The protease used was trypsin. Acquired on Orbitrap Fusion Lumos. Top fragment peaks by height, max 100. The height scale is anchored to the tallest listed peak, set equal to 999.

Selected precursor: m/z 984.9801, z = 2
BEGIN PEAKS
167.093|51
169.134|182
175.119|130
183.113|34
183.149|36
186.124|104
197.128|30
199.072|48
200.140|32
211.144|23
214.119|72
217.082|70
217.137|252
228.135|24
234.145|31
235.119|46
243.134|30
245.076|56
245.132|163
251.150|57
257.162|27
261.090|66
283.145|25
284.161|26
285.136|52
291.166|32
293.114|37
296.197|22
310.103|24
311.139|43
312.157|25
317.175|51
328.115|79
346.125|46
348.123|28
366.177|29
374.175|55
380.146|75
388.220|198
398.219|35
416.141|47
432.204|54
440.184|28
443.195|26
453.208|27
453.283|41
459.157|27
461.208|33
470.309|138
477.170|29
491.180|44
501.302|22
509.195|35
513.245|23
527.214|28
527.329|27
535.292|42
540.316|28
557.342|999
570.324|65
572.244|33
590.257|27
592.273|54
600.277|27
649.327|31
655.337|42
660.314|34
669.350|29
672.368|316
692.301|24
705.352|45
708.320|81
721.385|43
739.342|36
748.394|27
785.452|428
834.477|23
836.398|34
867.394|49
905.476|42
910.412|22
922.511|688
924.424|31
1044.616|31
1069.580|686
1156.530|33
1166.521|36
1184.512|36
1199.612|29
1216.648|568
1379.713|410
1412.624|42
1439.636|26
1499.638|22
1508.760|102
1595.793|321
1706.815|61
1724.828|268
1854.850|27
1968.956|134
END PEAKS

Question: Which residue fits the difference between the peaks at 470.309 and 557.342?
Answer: Here the gap is 87.033, a match for serine (S) with its residue mass of 87.032.

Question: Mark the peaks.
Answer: 169.134 [int PV-CO], 175.119 [y1], 197.128 [int PV], 199.072 [int ES-H2O], 217.082 [int ES], 217.137 [a2], 245.132 [b2], 251.150 [int HL], 257.162 [y2-NH3], 261.090 [int ME], 283.145 [int YF-CO], 284.161 [int SPV], 285.136 [int FH], 293.114 [int EY], 296.197 [int PVV], 311.139 [int YF], 328.115 [int ESE-H2O], 346.125 [int ESE], 348.123 [int MES], 366.177 [int HLD], 374.175 [b3], 380.146 [int SEY], 398.219 [int FHL], 432.204 [int FFH], 440.184 [int EYF], 443.195 [b4-H2O], 453.208 [int HLDS], 453.283 [y4-NH3], 461.208 [b4], 470.309 [y4], 513.245 [int FHLD], 527.214 [int SEYF], 535.292 [y9++], 540.316 [y5-NH3], 557.342 [y5], 572.244 [b5-H2O], 655.337 [y6-NH3], 672.368 [y6], 785.452 [y7], 922.511 [y8], 1069.580 [y9], 1184.512 [b9], 1199.612 [y10-NH3], 1216.648 [y10], 1379.713 [y11], 1412.624 [b11], 1508.760 [y12], 1595.793 [y13], 1706.815 [y14-H2O], 1724.828 [y14], 1968.956 [parent]

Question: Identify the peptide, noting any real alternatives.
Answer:
#1 LMESEYFFHLDSPVVR (99%)

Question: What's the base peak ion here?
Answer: The peak at m/z 557.342 is y5: the last 5 residues (SPVVR), charge 1+.

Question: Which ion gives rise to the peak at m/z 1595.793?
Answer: m/z 1595.793 = y13; the last 13 residues (SEYFFHLDSPVVR), charge 1+.